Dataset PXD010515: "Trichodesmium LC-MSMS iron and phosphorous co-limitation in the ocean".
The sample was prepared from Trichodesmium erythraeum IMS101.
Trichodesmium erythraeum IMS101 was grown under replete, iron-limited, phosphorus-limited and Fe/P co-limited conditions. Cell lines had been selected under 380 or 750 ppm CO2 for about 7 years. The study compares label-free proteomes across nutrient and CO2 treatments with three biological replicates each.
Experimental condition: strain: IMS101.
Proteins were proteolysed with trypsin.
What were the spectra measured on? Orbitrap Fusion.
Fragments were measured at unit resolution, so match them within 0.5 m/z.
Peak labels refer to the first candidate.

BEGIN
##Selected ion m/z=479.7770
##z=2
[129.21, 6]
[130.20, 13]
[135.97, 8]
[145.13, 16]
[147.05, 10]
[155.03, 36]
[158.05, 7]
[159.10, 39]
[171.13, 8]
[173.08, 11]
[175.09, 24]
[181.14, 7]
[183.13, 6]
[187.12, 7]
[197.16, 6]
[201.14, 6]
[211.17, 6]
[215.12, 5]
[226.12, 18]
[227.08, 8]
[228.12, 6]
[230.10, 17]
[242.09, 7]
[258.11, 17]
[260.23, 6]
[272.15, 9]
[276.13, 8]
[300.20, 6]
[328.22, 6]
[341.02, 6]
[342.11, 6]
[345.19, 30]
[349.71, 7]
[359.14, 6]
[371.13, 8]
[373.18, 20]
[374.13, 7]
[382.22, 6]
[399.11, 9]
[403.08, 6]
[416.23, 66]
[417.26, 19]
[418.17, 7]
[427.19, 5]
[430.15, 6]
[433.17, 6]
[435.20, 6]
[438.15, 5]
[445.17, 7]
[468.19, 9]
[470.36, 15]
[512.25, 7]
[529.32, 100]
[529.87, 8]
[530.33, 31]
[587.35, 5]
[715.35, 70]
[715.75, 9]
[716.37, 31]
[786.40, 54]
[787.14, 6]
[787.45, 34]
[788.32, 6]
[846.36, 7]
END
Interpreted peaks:
m/z 175.09: y1 +R
m/z 345.19: y3 +GL
m/z 416.23: y4 +A
m/z 529.32: y5 +L
m/z 715.35: y6 +W
m/z 786.40: y7 +A
m/z 173.08: b2 +AT
m/z 430.15: b4 +AW
m/z 158.05: y1-NH3
m/z 328.22: y3-NH3
m/z 399.11: y4-NH3
m/z 512.25: y5-NH3
m/z 155.03: b2-H2O
m/z 226.12: b3-H2O
m/z 145.13: a2
m/z 159.10: W immonium
m/z 417.26: y4 13C
Leading candidate: ATAWLAGLR (confident, 99%)
Mods: none
Theoretical neutral mass: 957.5396 Da
Mass error: -0.2 ppm
Share of listed intensity explained: 54%
Backbone bonds with an ion: 6 of 8
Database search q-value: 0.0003
Protein match: Phosphoadenosine 5'-phosphosulfate reductase (cysH, Q110R3)
Location: 157-165
Organism: Trichodesmium erythraeum
Residues whose order the peaks leave open: A1-T2, G7-L8